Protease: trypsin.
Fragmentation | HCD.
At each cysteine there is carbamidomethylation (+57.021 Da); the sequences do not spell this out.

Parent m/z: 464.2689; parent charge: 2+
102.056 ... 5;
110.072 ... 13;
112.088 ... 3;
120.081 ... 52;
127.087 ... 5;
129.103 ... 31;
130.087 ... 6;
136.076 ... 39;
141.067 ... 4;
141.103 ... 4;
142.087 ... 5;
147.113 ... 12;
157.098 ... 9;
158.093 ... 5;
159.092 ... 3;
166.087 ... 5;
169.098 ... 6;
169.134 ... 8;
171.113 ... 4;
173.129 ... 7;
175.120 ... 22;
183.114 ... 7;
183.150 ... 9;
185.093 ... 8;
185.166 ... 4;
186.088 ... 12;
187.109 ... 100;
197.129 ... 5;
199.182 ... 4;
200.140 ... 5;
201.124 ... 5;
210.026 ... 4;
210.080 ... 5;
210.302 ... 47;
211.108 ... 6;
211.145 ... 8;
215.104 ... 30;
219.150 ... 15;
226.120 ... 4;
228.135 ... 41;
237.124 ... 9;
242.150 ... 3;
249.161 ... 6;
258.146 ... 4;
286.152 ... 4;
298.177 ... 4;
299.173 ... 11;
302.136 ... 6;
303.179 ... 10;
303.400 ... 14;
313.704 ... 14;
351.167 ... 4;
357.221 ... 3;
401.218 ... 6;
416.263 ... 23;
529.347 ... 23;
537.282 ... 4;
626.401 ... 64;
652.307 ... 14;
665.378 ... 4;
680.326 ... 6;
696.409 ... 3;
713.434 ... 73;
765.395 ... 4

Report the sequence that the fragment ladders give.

The precursor m/z of 464.2689 at charge 2+ translates to a neutral mass of 926.523 Da.

y ions: C-terminus first, starting mass water plus a proton (19.018):
y1 175.120: +156.102 = R
y2 303.179: +128.059 = Q
y3 416.263: +113.084 = L/I
y4 529.347: +113.084 = L/I
y5 626.401: +97.054 = P
y6 713.434: +87.033 = S
Last y -> MH+ (whole peptide): 214.10 = a gap that could be D + V

b ions in order from the N-terminus, measured from a proton (1.007):
b2 215.104: +214.097 = a gap that could be D + V
b3 302.136: +87.032 = S

Sequence with mass gaps: {214.097}SPLLQR. Each L may be isoleucine.

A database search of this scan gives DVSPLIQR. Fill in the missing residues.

DV accounts for the 214.097 gap (calc. 214.095).
Total: 926.519 Da calculated, 926.523 Da from the precursor.

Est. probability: 99%
Fragment annotation:
175.120  y_1
303.179  y_2
416.263  y_3
529.347  y_4
626.401  y_5
313.704  y_5++
713.434  y_6
357.221  y_6++
215.104  b_2
302.136  b_3
158.093  y_1-NH3
286.152  y_2-NH3
696.409  y_6-NH3
187.109  a_2
157.098  int SP-CO
183.150  int PL-CO
185.093  int SP
211.145  int PL
242.150  int IQ
298.177  int SPL
112.088  imm. R-NH3